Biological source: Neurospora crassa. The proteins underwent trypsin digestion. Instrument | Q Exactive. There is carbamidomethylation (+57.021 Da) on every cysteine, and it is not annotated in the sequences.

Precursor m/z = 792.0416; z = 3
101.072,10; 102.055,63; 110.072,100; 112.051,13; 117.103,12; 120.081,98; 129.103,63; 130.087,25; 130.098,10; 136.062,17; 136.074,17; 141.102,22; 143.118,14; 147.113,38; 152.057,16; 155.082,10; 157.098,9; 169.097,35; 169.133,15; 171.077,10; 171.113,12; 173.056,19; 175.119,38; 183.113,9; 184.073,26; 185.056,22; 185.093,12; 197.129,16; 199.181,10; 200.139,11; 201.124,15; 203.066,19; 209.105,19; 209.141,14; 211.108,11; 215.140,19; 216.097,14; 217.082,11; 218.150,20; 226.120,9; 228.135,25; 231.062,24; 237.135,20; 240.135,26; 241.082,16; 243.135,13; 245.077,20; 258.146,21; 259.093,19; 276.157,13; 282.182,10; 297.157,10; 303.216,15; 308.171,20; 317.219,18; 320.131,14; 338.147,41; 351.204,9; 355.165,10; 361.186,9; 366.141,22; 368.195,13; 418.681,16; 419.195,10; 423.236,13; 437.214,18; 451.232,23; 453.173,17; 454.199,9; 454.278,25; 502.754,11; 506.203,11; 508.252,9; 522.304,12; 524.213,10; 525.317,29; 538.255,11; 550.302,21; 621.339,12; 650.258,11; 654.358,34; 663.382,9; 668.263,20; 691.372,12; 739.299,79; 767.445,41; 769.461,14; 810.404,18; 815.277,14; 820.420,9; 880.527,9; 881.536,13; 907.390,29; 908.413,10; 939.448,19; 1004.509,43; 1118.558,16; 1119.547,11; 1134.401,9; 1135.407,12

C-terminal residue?
K (lysine).

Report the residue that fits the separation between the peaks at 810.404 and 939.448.
Between the peaks lies a gap of 129.044, matching glutamate (E), for which the residue mass is 129.043.

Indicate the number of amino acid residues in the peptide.
Number of residues: 23.

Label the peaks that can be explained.
147.11: y1 +K, 276.16: y2 +E, 538.26: y4 +FD, 810.40: y7 +SGK, 939.45: y8 +E, 366.14: b3 +[+42.0106]-ADH, 453.17: b4 +S, 524.21: b5 +A, 668.26: b7 +SG, 739.30: b8 +A, 418.68: b9²⁺ +P, 907.39: b10 +A, 454.20: b10²⁺, 129.10: y1-H2O, 130.09: y1-NH3, 258.15: y2-H2O, 506.20: b5-H2O, 650.26: b7-H2O, 338.15: a3, 216.10: int ASG, 226.12: int GAP, 240.14: int APA, 282.18: int PAL, 297.16: int GAPA, 102.06: E immonium, 110.07: H immonium, 120.08: F immonium

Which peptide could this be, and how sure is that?
[+42.0106]-ADHSASGAPALSTNIESGKFDEK
Certainty: high, 99%

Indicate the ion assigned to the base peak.
At m/z 110.072: H immonium, corresponding to the immonium ion of histidine.